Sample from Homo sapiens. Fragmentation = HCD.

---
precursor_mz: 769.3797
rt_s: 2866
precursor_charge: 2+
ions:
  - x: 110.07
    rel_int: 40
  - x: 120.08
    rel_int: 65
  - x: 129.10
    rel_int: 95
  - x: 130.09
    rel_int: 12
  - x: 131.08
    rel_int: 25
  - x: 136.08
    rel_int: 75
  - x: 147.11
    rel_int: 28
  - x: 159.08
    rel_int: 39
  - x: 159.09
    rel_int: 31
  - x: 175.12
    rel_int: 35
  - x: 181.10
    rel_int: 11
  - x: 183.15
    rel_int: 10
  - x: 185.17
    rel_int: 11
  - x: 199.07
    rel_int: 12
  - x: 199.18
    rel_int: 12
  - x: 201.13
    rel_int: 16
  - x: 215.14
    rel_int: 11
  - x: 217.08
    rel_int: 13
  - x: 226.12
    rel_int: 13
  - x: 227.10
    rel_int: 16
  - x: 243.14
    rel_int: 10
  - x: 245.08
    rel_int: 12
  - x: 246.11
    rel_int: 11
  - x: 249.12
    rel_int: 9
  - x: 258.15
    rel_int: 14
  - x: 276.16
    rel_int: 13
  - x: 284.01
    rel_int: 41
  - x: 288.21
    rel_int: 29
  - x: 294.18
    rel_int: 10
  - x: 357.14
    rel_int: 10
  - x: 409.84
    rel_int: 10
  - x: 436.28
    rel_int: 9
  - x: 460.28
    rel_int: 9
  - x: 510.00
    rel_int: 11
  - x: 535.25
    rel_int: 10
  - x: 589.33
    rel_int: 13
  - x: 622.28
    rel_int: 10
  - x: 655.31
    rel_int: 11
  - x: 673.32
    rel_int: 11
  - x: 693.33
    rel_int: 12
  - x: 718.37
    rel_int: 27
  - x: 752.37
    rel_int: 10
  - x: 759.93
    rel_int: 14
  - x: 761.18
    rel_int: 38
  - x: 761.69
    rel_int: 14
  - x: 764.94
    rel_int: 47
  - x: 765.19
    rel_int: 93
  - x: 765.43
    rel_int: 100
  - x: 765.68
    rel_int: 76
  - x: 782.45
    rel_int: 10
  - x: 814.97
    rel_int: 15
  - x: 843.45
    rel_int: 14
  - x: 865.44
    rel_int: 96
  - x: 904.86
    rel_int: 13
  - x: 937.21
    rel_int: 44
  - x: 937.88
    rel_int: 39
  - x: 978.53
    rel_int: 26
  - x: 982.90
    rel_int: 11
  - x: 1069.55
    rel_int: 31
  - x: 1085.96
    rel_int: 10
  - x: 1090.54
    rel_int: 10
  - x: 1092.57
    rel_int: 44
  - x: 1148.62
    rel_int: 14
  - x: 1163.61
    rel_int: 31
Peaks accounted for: 147.11 = y1 +K, 276.16 = y2 +E, 460.28 = y4 +AL, 589.33 = y5 +E, 718.37 = y6 +E, 865.44 = y7 +F, 978.53 = y8 +L, 1092.57 = y9 +N, 1163.61 = y10 +A, 159.08 = b2 +SA, 246.11 = b3 +S, 673.32 = b7, 129.10 = y1-H2O, 130.09 = y1-NH3, 258.15 = y2-H2O, 357.14 = b4-H2O, 655.31 = b7-H2O, 131.08 = a2, 120.08 = immonium F
Peptide: SASEANLFEEALEK - 99%
Mods: none
Chemical formula: C66H104N16O26
Calculated monoisotopic mass: 1536.7308 Da
From protein: Metastasis-associated protein MTA1 (MTA1, Q13330)
Residues: 289-302
Order not fixed by the main ion series: S1-A2, A11-L12